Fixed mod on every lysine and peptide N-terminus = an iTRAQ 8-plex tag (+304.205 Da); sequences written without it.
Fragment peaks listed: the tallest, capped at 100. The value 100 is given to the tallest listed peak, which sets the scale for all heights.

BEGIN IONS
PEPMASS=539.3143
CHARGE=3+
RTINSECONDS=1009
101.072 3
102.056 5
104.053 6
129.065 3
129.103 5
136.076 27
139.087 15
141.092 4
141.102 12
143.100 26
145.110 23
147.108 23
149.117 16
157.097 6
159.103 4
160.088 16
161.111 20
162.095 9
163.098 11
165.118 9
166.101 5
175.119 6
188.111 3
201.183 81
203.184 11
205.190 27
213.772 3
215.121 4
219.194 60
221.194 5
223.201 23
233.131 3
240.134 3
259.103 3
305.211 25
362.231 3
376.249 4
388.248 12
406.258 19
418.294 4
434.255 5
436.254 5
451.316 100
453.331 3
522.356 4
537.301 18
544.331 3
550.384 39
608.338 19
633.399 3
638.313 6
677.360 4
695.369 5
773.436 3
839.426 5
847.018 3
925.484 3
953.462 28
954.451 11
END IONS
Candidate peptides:
  TMASSGNLVK, firm
Mods: only the fixed ones
Formula: C55[13C]14H122N18[15N]2O21S
Calculated mass: 1614.9225 Da
Precursor error: -0.9 ppm
Share of listed intensity explained: 33%
Bonds covered: 8 of 9
Order not shown by the fragments: S5-G6
Labelled peaks: 104.053 (M immonium), 259.103 (int. SGN), 305.211 (intact tag), 406.258 (b1), 451.316 (y1), 537.301 (b2), 550.384 (y2), 608.338 (b3), 677.360 (b4-H2O), 695.369 (b4), 839.426 (b6), 953.462 (b7)

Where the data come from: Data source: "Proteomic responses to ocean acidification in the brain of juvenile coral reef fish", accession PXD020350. Organism(s): Acanthochromis polyacanthus. The study examines how elevated CO2 (short-term, long-term developmental and inter-generational exposure) affects the brain proteome of 5-week-old juvenile spiny damselfish whose parents were either behaviourally sensitive or tolerant to elevated CO2. Pools of three brains per treatment and parental phenotype were labelled with iTRAQ 8-plex, giving two experiments (two family lines) each mixing four CO2 treatments for two parental phenotypes. Recorded for this sample: material: whole brain; time: juvenile, 5 weeks old; extract: protein, tryptic peptides, SCX fractionated; mixed channels: control and elevated CO2 (short-term, long-term, inter-generational) for sensitive and tolerant parental phenotypes. Digested with trypsin. The mass spectrometer was Q Exactive HF.